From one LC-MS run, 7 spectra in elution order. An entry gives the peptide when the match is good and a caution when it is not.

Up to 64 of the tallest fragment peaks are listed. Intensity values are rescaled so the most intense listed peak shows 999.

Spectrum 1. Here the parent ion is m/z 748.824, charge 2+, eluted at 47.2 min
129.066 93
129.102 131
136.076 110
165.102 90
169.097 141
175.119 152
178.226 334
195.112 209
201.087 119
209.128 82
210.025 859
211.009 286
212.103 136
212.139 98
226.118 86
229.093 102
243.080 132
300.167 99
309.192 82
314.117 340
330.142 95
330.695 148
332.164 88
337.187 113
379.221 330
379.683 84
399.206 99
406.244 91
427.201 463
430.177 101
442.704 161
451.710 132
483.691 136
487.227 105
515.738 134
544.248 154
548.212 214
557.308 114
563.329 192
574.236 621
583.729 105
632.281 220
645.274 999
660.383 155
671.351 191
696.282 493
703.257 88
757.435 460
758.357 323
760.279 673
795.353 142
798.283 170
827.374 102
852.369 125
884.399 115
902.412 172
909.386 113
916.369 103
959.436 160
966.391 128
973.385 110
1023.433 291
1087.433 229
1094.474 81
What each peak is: no assignments
Best match: unidentified

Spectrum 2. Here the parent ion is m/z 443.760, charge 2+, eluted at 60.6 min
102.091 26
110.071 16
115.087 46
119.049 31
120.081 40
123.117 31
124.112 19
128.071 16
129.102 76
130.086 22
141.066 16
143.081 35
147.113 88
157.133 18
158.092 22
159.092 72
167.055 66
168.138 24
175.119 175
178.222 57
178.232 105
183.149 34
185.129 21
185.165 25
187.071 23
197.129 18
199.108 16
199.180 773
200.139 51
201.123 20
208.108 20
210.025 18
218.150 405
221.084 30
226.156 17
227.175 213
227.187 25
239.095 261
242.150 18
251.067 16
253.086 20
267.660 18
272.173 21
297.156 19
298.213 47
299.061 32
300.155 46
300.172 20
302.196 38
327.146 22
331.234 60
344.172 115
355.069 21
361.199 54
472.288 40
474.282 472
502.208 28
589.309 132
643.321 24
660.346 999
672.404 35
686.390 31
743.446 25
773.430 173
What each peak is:
y1: 175.119
y2: 361.199
y3: 474.282
y4: 589.309
y5: 660.346
y6: 773.430
b2: 227.175
b3: 298.213
y1-NH3: 158.092
y2-NH3: 344.172
y5-NH3: 643.321
a2: 199.180
IA-CO internal: 157.133
IA internal: 185.129
AD internal: 187.071
LW-CO internal: 272.173
IAD internal: 300.155
LW internal: 300.172
imm(W): 159.092
Best match: LIADLWR
ID confidence: fairly high
Other candidates: nothing close
Modifications: none; Elemental formula: C42H67N11O10; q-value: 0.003

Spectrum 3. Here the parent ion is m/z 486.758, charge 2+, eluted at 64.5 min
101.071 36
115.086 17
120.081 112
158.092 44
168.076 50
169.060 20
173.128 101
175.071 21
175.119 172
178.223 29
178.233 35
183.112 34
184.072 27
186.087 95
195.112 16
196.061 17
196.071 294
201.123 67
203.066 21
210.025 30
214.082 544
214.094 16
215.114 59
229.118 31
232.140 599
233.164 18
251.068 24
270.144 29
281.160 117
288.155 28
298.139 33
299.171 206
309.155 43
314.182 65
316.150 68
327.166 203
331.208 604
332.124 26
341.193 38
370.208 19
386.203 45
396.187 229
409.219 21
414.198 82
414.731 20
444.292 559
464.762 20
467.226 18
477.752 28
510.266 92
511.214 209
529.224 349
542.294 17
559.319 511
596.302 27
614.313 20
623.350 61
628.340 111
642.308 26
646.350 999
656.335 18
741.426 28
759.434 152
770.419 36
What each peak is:
y1: 175.119
y2: 232.140
y3: 331.208
y4: 444.292
b5: 529.224
b6: 642.308
y1-NH3: 158.092
y2-NH3: 215.114
y3-NH3: 314.182
y7-H2O: 770.419
y7-NH3(2+): 386.203
b5-H2O: 511.214
a6: 614.313
p-H2O(2+): 477.752
imm(Q): 101.071
Best match: SPSEQLVGR
ID confidence: low
Other candidates: nothing close

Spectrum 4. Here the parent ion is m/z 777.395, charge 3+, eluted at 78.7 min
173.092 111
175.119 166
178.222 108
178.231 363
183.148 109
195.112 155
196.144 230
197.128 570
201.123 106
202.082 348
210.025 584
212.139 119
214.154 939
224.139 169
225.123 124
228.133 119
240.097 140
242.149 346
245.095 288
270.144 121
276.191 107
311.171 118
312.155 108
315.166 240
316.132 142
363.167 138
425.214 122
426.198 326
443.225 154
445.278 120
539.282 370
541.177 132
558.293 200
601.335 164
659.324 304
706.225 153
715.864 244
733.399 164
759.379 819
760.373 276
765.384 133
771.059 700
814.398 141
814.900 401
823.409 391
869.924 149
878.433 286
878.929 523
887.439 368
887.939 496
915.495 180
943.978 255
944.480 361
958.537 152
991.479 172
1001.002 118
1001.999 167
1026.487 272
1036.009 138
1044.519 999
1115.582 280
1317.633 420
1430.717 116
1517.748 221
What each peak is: no assignments
Best match: unassigned
Seems to contain ions of: QISNLQQSISDAEQRGENALK (3+, m/z 777.06): b2 242.149, b4 443.225, y4 445.278, y8 915.495, y10 1115.582, y12 1317.633, y13 1430.717, y14 1517.748

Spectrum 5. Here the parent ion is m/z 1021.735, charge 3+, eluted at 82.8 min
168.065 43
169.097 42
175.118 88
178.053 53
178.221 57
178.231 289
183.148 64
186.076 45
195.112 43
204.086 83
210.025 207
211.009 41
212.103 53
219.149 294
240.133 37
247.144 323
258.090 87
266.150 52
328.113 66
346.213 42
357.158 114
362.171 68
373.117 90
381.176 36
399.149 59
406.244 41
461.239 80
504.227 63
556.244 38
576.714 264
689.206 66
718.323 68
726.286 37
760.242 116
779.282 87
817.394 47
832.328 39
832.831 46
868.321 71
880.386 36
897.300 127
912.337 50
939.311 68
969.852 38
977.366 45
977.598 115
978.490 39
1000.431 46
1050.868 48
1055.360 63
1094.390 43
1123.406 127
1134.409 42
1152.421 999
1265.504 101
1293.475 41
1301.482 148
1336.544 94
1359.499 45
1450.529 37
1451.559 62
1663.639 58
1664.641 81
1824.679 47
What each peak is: no assignments
Best match: unassigned

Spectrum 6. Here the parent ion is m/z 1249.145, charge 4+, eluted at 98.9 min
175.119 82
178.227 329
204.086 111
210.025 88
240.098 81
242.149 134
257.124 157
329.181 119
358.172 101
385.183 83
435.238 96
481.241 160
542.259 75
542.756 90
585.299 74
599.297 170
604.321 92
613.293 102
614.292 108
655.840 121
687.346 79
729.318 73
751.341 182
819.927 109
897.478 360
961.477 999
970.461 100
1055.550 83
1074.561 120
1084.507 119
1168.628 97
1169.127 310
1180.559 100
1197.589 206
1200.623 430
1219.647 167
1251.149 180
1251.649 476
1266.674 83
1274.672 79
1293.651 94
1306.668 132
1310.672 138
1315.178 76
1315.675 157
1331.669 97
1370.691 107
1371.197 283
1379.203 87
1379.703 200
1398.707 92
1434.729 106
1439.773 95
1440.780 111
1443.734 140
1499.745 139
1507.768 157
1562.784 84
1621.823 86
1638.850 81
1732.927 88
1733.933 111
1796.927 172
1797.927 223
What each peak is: no assignments
Best match: no peptide assigned

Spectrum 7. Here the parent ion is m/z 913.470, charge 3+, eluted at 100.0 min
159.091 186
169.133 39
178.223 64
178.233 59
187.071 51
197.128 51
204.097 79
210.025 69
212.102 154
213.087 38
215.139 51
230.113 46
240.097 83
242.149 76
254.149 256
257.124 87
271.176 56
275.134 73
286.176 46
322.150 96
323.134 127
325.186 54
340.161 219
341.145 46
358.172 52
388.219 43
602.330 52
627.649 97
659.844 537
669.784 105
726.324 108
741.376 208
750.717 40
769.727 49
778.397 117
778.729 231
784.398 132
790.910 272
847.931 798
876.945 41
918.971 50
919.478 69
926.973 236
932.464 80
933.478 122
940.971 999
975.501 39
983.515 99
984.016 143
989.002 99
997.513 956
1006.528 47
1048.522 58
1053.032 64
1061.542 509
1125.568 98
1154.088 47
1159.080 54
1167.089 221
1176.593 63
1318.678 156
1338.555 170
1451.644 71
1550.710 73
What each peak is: no assignments
Best match: unknown

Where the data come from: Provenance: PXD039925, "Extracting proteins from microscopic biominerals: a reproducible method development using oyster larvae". Taxon: Magallana hongkongensis. Method development for extracting proteins from microscopic biominerals, using the larval shells of the Hong Kong oyster. Shell proteins were extracted and analysed by bottom-up proteomics to establish a reproducible workflow. Recorded for this sample: material: larval shell; time: larva. Cleavage enzyme: trypsin. Precursors were fragmented using HCD; instrument: Orbitrap Fusion Lumos.